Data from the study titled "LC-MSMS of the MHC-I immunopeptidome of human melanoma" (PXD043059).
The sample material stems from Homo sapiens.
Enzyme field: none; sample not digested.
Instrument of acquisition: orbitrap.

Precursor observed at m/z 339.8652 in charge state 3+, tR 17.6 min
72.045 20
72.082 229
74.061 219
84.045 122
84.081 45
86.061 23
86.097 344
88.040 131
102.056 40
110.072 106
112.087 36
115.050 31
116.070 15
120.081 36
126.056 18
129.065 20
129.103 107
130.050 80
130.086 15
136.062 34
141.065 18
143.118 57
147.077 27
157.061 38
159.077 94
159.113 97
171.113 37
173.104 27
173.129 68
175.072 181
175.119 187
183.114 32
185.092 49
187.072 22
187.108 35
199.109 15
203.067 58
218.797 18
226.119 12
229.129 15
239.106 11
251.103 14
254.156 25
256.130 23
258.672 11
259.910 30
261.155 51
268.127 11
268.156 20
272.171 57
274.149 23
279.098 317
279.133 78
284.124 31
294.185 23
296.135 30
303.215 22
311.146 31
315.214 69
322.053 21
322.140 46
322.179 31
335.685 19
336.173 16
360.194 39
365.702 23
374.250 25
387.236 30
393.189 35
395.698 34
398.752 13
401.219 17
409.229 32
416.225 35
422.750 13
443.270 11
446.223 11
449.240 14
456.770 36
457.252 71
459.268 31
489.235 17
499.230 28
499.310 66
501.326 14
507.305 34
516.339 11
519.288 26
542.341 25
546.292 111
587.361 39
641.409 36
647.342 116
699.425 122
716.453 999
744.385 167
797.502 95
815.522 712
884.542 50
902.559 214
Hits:
1. DSVSIGRKR: 99%
Modifications: none | Formula: C41H76N16O14 | Theoretical neutral mass: 1016.5727 Da | Precursor error: +1.1 ppm | Bonds covered: 7 of 8 | Observed mass: 1016.574 Da | Residues whose order the peaks leave open: G6-R7
Explained peaks: 72.082 -> imm. V; 84.081 -> imm. K-NH3; 86.097 -> imm. L/I; 88.040 -> a1; 112.087 -> imm. R-NH3; 143.118 -> internal IG-CO; 159.113 -> internal SV-CO; 171.113 -> internal IG; 175.072 -> a2; 175.119 -> y1; 187.108 -> internal SV; 203.067 -> b2; 258.672 -> y4^2; 284.124 -> b3-H2O; 303.215 -> y2; 315.214 -> y5^2; 443.270 -> y8-NH3^2; 499.310 -> y4-NH3; 516.339 -> y4; 699.425 -> y6-NH3; 716.453 -> y6; 815.522 -> y7; 884.542 -> y8-H2O; 902.559 -> y8